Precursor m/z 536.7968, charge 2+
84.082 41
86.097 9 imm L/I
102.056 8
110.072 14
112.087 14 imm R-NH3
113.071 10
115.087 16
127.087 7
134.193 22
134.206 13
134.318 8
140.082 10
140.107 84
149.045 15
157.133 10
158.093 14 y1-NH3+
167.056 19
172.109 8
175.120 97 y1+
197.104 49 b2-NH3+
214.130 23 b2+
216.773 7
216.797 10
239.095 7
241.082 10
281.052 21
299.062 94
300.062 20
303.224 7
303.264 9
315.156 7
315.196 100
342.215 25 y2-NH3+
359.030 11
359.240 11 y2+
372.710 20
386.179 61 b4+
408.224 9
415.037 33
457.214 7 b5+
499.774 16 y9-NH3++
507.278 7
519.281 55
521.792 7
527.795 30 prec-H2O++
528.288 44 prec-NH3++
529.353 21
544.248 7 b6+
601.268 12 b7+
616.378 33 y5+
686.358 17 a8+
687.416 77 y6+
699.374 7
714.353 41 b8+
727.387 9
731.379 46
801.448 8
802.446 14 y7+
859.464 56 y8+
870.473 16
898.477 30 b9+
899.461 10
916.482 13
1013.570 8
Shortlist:
1) GRGDASGLK(prop)R (high)
Molecular formula: C43H77N17O15
Monoisotopic mass: 1071.5785 Da
Matched intensity: 45%
Bond coverage: 8 of 9
Protein match: Mitochondrial import receptor subunit TOM70 (TOMM70, O94826)
Location: 70-79
Organism: Homo sapiens
Measured neutral mass: 1071.579 Da
Residues whose order the peaks leave open: G1-R2

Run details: Sample from Homo sapiens. The protease here was trypsin. Instrument = Q Exactive HF; fragmentation = HCD.